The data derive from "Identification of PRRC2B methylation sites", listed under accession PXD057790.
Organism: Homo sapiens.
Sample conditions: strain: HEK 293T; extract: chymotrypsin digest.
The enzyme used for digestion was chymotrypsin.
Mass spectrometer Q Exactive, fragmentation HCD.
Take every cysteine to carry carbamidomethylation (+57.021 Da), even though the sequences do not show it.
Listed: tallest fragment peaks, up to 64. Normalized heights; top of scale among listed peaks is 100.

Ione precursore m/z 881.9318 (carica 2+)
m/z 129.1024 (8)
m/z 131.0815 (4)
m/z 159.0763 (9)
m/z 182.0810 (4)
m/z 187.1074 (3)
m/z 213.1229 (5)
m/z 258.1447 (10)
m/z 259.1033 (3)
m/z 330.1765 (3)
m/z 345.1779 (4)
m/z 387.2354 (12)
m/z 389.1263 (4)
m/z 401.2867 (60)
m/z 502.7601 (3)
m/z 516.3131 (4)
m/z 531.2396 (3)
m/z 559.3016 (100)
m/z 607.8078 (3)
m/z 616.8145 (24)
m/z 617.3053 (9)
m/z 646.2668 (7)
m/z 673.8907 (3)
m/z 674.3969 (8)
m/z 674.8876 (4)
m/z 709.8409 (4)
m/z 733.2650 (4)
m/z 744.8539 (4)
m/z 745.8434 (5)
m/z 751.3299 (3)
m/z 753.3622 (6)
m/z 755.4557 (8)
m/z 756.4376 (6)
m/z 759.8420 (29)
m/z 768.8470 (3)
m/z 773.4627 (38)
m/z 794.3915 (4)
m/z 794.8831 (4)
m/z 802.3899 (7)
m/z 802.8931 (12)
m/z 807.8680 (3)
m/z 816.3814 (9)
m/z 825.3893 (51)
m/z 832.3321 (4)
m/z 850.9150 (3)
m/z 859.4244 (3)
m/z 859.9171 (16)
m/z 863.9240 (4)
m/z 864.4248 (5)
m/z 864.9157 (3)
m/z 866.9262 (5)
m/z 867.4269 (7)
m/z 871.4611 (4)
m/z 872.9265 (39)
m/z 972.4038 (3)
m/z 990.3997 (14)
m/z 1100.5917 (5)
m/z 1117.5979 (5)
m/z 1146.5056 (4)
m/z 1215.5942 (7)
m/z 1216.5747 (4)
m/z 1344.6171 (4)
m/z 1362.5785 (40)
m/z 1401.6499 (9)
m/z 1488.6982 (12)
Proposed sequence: SAVSGEDTQDRTDRLL (near certain)
Calculated mass: 1761.8493 Da | Precursor error: -0.2 ppm | Bonds covered: 11 of 15 | Observed mass: 1761.849 Da
Assignments:
a2 131.0815
b2 159.0763
VS internal 187.1074
b3 258.1447
b4 345.1779
y3 401.2867
y4 516.3131
b6 531.2396
y9^2+ 559.3016
y10-H2O^2+ 607.8078
y10^2+ 616.8145
b7 646.2668
y12^2+ 709.8409
y13-NH3^2+ 744.8539
b14-NH3^2+ 751.3299
y13^2+ 753.3622
y6-H2O 755.4557
y6-NH3 756.4376
b14^2+ 759.8420
y6 773.4627
y14^2+ 802.8931
b15-NH3^2+ 807.8680
b15^2+ 816.3814
y7-NH3 871.4611
precursor-H2O^2+ 872.9265
b10 990.3997
y9 1117.5979
b11 1146.5056
y10-NH3 1215.5942
b13 1362.5785
y12-NH3 1401.6499
y13-NH3 1488.6982